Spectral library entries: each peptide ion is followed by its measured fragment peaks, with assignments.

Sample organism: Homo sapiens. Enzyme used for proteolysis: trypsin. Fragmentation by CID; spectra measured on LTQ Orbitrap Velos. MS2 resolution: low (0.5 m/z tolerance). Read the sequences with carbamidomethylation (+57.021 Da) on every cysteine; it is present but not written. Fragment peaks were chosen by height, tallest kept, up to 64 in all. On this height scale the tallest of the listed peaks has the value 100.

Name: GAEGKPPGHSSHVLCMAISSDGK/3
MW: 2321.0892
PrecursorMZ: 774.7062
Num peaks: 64
297.40 6
493.18 5 y5
563.13 7
571.52 7
598.41 5
612.27 5
629.57 6
637.85 5
643.52 6
644.26 5
659.42 6
660.34 5
665.63 7
668.99 5
677.57 13
682.25 5
686.40 5
687.46 7
700.41 9
704.44 7
710.27 6
714.49 5
717.41 9
722.26 10
725.82 13
726.69 6
730.37 11
731.48 11
733.32 12
735.19 7
739.56 9
740.38 5
741.49 7
742.69 26
743.72 6
745.40 6
746.76 9 y14 2+
747.73 7
748.48 6
799.43 6
817.30 7
847.42 5
858.64 7
859.49 6
866.04 6
906.25 5
915.44 8 b18 2+
916.48 11
931.21 12
931.96 13
940.60 100 y18 2+
941.43 34
968.45 13 y9
980.49 11
981.46 5
1033.34 8 y20 2+
1059.97 7 b21 2+
1063.42 6
1064.47 6
1081.40 14 y10
1082.50 8 y10 M+1
1083.53 7
1127.47 5
1180.54 6 y11
Conf.: 0.99